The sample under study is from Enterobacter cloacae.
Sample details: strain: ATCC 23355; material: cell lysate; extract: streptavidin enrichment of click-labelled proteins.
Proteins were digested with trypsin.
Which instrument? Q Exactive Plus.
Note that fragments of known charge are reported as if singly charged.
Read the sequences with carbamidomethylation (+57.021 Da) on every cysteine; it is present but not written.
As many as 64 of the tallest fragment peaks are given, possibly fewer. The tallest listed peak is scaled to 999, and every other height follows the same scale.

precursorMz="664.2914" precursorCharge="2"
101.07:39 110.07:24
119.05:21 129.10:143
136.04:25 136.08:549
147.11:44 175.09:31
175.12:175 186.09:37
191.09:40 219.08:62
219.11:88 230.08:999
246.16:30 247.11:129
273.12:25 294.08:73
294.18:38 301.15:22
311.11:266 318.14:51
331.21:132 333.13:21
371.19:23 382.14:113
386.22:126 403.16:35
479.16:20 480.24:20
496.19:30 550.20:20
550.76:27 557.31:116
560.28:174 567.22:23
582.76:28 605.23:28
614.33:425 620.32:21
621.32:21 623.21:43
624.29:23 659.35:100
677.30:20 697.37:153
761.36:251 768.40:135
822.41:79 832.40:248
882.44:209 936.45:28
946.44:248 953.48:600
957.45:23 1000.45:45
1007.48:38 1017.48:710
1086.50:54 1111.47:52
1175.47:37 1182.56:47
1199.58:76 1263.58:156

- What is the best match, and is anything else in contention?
  #1 YM[Oxidation]ANAM[Oxidation]GPEGVR: firm, 99%

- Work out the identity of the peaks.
  1017.48 = y10, 953.48 = y10-CH4SO, 136.08 = immonium Y, 614.33 = y6, 311.11 = b2, 761.36 = y7, 832.40 = y8, 946.44 = y9, 882.44 = y9-CH4SO, 175.12 = y1, 697.37 = y7-CH4SO, 768.40 = y8-CH4SO, 331.21 = y3, 247.11 = b2-CH4SO, 557.31 = y5, 382.14 = b3, 219.08 = int. M[Oxidation]A, 318.14 = b3-CH4SO, 1000.45 = y10-NH3, 191.09 = int. M[Oxidation]A-CO, 186.09 = int. AN, 496.19 = b4, 582.76 = y11²⁺, 550.76 = y11-CH4SO²⁺, 567.22 = b5, 333.13 = int. M[Oxidation]AN, 479.16 = b4-NH3

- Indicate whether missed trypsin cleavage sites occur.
  Zero missed sites.

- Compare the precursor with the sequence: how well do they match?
  The expected m/z is 664.2921, making the error -1.1 ppm.